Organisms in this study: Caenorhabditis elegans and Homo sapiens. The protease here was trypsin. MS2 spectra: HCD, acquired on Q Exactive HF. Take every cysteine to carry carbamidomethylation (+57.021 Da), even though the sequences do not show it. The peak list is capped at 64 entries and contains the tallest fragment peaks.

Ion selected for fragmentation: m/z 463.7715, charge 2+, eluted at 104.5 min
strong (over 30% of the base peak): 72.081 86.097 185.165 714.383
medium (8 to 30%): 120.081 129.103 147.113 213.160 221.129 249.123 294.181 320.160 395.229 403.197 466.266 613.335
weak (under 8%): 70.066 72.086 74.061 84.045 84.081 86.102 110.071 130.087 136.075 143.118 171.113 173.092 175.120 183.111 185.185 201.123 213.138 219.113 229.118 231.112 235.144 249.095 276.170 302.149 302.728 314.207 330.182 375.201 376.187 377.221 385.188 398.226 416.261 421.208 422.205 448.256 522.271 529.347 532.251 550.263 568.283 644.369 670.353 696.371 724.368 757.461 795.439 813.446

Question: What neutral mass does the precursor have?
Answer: Result 925.528 Da; calc: (m/z − 1.00728) × 2.

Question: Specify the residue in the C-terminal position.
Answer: Lysine, i.e. K.

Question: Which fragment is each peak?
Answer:
185.165  a2
86.097  immonium L/I
72.081  immonium V
714.383  y6
213.160  b2
294.181  y2
249.123  TF internal
221.129  TF-CO internal
395.229  y3
466.266  y4
147.113  y1
320.160  TFA internal
129.103  y1-H2O
120.081  immonium F
613.335  y5
302.149  TFA-H2O internal
421.208  TFAT internal
130.087  y1-NH3
84.081  immonium K-NH3
813.446  y7
276.170  y2-H2O
448.256  y4-H2O
795.439  y7-H2O
173.092  AT internal
201.123  VT internal
696.371  y6-H2O
74.061  immonium T
219.113  FA internal
314.207  b3
398.226  y7-H2O++
231.112  TF-H2O internal
183.111  VT-H2O internal
377.221  y3-H2O

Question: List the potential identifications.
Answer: LVTFATFK
Confidence: 0.99
Other candidates: none
Probable second peptide in the scan: AVLDIGLAR/2 at m/z 464.29, with b2 171.113, y1 175.120, y4 416.261, y5 529.347, y6 644.369, y7 757.461